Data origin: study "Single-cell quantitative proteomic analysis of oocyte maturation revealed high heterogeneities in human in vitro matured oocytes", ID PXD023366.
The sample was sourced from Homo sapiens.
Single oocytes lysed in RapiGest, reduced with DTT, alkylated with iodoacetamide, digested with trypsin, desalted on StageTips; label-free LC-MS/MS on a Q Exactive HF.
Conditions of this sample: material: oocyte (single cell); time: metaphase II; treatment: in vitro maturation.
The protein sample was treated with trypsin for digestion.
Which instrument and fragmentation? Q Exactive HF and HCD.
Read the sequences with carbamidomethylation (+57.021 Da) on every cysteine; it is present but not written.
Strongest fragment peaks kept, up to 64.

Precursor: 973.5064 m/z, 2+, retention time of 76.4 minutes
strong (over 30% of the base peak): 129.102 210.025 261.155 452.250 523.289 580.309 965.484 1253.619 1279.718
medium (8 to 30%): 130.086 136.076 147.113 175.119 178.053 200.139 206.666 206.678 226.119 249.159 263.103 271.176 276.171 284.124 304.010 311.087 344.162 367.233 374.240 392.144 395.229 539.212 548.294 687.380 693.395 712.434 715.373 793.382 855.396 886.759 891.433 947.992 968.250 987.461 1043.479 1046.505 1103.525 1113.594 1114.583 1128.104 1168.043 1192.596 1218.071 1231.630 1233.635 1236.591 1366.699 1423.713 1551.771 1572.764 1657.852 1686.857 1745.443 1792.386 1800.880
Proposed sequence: IFITMM(+15.99)SKSVRMMLNK
Estimated confidence: tentative
Next best: IFITM(+15.99)MSKSVRMMLNK (speculative); IFITMMSKSVRM(+15.99)MLNK (speculative); IFITMMSKSVRMM(+15.99)LNK (speculative)
Protein: Putative inactive cytochrome P450 family member 4Z2 (CYP4Z2P, Q8N1L4)
Fragment ions, taking the likeliest candidate: y1-H2O at 129.102; y1-NH3 at 130.086; y1 at 147.113; b2 at 261.155; b3 at 374.240; b15-H2O²⁺ at 891.433; b12-H2O at 1423.713; b13 at 1572.764